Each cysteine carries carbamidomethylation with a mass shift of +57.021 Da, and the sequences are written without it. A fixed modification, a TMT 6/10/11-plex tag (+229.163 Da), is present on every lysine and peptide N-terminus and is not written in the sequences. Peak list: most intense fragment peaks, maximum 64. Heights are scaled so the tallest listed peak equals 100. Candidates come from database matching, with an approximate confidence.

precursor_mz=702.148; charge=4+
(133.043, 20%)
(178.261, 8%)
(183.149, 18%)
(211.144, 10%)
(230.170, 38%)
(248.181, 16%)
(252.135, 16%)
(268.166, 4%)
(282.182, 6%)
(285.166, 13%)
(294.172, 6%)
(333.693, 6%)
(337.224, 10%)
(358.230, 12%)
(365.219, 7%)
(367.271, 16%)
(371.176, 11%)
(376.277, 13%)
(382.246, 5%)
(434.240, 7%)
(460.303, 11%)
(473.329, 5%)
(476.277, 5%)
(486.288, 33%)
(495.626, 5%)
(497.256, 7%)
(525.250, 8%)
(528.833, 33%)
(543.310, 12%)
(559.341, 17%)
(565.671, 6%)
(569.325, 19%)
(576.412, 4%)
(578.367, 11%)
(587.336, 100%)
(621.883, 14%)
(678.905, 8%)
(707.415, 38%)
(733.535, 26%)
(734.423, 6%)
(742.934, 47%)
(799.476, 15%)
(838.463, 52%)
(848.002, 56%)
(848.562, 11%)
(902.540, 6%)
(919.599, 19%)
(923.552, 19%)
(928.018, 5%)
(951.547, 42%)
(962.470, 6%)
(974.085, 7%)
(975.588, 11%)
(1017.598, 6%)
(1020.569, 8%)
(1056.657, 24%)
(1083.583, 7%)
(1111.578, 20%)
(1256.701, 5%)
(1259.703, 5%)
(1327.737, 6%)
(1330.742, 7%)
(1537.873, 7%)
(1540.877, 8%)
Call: QQTPPGLCPLAGNSVHADKK, probability 99%
Bond coverage: 17 of 19
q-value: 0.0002
Precursor neutral mass: 2804.563 Da
Labelled peaks: b3 at 587.336; y12++ at 848.002; b6 at 838.463; y10++ at 742.934; b7 at 951.547; y9++ at 707.415; tag ion at 230.170; b2 at 486.288; y5++ at 528.833; y2 at 733.535; y5 at 1056.657; imm C(cam) at 133.043; b8 at 1111.578; b3-H2O at 569.325; a7 at 923.552; y4 at 919.599; int PL-CO at 183.149; a3 at 559.341; int PPG at 252.135; y2++ at 367.271; y11++ at 799.476; y7++ at 621.883; y1 at 376.277; b1 at 358.230; int LCP at 371.176; y4++ at 460.303; y3 at 848.562; y6++ at 578.367; int PL at 211.144; y8++ at 678.905; int PPGLC at 525.250; a8 at 1083.583; int PPGL at 365.219; y12+++ at 565.671; y10-NH3++ at 734.423; int PLA at 282.182; y10+++ at 495.626; y13++ at 928.018; int PGL at 268.166

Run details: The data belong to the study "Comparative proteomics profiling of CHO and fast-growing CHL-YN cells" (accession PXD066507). Sampled organism(s): Cricetulus griseus. Experimental condition: tmt channels: CHO-K1-IgG cells, CHL-YN-IgG cells, lung tissue (triplicates); fraction: 12. Protein digestion was performed with trypsin. Run on Orbitrap Fusion Lumos, fragmented with HCD.